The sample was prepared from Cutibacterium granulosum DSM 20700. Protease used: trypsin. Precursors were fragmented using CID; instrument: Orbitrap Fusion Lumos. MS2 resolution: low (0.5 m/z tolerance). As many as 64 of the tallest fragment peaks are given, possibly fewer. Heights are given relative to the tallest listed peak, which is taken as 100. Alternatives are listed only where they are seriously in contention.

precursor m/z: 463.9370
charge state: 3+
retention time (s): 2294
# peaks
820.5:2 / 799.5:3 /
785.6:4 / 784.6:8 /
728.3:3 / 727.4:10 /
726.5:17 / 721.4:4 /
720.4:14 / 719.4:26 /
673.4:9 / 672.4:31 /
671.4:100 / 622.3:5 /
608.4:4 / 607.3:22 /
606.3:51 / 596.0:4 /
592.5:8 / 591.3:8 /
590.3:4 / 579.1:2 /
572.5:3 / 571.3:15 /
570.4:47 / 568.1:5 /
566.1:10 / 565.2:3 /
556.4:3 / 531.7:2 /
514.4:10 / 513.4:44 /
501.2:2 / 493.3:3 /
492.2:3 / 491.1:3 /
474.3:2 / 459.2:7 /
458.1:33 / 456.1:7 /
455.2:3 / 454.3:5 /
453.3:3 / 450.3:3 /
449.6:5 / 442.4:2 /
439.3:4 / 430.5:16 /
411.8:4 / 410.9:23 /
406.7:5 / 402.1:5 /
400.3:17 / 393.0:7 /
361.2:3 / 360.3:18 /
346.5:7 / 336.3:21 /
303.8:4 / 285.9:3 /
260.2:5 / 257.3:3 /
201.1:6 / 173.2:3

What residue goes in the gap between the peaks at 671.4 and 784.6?
A residue mass of 113.1, that of leucine or isoleucine (L/I), matches the observed gap of 113.2.

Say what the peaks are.
y2 260.2
y5 513.4
y6 570.4
y6++ 285.9
y7 671.4
y7++ 336.3
y8 784.6
y11++ 596.0
b5 606.3
b6 719.4
b6++ 360.3
b7 820.5
b7++ 410.9
b8++ 439.3
b11++ 566.1
b8-H2O++ 430.5
prec-H2O+++ 458.1
y5 isotope 514.4
y6 isotope 571.3
b5 isotope 607.3
y7 isotope 672.4
b6 isotope 720.4
y8 isotope 785.6

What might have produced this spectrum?
KAQMFITGPGVIK
P(correct): 99%

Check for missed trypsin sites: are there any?
Yes; the enzyme missed 1, after K1.